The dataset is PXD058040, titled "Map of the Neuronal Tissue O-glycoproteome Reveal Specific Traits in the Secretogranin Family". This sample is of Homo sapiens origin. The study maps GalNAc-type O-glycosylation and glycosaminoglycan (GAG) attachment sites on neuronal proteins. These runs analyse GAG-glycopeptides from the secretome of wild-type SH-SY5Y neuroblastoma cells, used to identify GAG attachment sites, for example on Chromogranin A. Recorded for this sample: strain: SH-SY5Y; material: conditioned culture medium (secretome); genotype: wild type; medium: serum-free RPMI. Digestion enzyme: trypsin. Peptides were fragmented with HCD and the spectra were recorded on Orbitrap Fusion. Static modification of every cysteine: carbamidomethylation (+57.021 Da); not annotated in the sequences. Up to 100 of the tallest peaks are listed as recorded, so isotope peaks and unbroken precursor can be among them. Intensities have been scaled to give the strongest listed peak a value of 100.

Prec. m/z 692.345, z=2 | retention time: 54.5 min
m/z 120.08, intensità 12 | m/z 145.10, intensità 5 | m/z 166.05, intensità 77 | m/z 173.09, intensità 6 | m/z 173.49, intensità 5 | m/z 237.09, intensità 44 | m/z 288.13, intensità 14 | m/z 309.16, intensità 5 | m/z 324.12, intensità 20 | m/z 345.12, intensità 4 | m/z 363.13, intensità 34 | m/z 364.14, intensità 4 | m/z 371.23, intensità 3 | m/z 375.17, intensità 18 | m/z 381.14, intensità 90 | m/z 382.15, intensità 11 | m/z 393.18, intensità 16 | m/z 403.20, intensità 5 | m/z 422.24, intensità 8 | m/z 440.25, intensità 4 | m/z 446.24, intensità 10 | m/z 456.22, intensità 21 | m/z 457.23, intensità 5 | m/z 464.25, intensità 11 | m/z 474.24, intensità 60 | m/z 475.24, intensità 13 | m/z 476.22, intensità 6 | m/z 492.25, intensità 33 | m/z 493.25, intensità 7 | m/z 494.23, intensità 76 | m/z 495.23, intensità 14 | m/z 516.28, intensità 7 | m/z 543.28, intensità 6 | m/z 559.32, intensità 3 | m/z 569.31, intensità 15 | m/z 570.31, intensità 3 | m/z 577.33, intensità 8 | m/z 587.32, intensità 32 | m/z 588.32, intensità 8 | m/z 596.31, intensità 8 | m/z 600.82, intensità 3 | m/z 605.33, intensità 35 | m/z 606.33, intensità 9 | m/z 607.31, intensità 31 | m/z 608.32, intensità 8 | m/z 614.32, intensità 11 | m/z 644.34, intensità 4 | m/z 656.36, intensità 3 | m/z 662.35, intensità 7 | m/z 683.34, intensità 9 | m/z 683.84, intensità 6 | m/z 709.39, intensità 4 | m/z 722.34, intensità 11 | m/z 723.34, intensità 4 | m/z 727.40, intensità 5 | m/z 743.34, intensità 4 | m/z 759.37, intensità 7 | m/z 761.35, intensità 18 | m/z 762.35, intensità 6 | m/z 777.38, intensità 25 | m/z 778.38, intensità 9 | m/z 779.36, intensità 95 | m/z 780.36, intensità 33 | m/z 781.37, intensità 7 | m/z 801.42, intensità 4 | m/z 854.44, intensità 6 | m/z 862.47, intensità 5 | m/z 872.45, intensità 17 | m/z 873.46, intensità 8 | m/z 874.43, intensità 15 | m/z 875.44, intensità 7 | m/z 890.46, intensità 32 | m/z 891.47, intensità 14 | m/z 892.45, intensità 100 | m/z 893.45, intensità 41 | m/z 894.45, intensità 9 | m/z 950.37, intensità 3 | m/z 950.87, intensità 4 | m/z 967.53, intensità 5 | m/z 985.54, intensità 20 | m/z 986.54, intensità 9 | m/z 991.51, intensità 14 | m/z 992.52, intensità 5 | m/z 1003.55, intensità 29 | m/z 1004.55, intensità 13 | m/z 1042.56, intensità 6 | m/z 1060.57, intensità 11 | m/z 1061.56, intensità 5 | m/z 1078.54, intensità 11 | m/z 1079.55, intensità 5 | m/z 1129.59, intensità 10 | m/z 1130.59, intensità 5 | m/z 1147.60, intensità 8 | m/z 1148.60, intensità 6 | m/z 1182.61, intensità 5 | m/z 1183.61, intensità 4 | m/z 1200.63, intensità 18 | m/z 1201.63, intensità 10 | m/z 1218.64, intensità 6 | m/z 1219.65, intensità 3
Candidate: ASFSVLGDILGSAM(+15.99)
Certainty: 99%
Intensity explained: 89%; Backbone bonds with an ion: 11 of 13; Cleavage: one end was not made by the enzyme; Order taken from the database: A1-F3
Assignments: 166.05 y1, 237.09 y2, 324.12 y3, 381.14 y4, 494.23 y5, 607.31 y6, 722.34 y7, 779.36 y8, 892.45 y9, 991.51 y10, 1078.54 y11, 393.18 b4, 492.25 b5, 605.33 b6, 662.35 b7, 777.38 b8, 890.46 b9, 1003.55 b10, 1060.57 b11, 1147.60 b12, 1218.64 b13, 173.09 y2-CH4SO, 363.13 y4-H2O, 476.22 y5-H2O, 761.35 y8-H2O, 874.43 y9-H2O, 288.13 b3-H2O, 375.17 b4-H2O, 474.24 b5-H2O, 587.32 b6-H2O, 644.34 b7-H2O, 759.37 b8-H2O, 872.45 b9-H2O, 985.54 b10-H2O, 1042.56 b11-H2O, 1129.59 b12-H2O, 1200.63 b13-H2O, 464.25 a5, 577.33 a6, 862.47 a9, 683.34 precursor-H2O²⁺, 371.23 internal ILGS, 120.08 imm F, 364.14 y4-H2O iso1, 382.15 y4 iso1, 475.24 b5-H2O iso1, 493.25 b5 iso1, 495.23 y5 iso1, 588.32 b6-H2O iso1, 606.33 b6 iso1, 608.32 y6 iso1, 683.84 precursor-H2O²⁺ iso1, 723.34 y7 iso1, 762.35 y8-H2O iso1, 778.38 b8 iso1, 780.36 y8 iso1, 781.37 y8 iso2, 873.46 b9-H2O iso1, 875.44 y9-H2O iso1, 891.47 b9 iso1, 893.45 y9 iso1, 894.45 y9 iso2, 986.54 b10-H2O iso1, 992.52 y10 iso1, 1004.55 b10 iso1, 1061.56 b11 iso1, 1079.55 y11 iso1, 1130.59 b12-H2O iso1, 1148.60 b12 iso1, 1201.63 b13-H2O iso1, 1219.65 b13 iso1